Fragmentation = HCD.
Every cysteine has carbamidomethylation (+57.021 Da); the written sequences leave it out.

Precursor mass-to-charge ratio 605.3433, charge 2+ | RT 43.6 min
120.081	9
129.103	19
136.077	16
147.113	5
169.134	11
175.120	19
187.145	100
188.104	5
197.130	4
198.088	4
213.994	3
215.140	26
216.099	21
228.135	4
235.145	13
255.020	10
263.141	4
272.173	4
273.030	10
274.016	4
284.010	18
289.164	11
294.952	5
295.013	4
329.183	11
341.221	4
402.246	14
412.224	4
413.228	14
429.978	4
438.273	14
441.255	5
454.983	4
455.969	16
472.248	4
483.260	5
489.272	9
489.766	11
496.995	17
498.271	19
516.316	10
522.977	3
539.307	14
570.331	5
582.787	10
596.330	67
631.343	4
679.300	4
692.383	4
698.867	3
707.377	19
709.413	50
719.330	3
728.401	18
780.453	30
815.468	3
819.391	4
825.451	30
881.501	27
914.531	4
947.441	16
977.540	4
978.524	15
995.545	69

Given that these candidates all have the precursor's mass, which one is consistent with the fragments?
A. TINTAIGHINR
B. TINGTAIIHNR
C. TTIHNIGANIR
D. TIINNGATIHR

A - TINTAIGHINR.

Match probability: 0.99
Annotation: y1+ 175.12 | a2+ 187.15 | internal NT-CO 188.10 | b2-H2O+ 197.13 | internal NT-H2O 198.09 | b2+ 215.14 | internal NT 216.10 | internal IN 228.14 | y2+ 289.16 | b3+ 329.18 | y3+ 402.25 | b4-H2O+ 412.22 | y8++ 441.26 | b5-H2O+ 483.26 | y9-H2O++ 489.27 | y9-NH3++ 489.77 | y9++ 498.27 | y4+ 539.31 | y5+ 596.33 | y6-NH3+ 692.38 | y6+ 709.41 | y7+ 780.45 | y8+ 881.50 | y9-H2O+ 977.54 | y9-NH3+ 978.52 | y9+ 995.55
Probable co-eluting peptide: DGENVSM[+15.9949]KDPPDLLDR, 3+, precursor 606.29. Ions: y4+ 516.32 | y5+ 631.34 | y6+ 728.40 | y7+ 825.45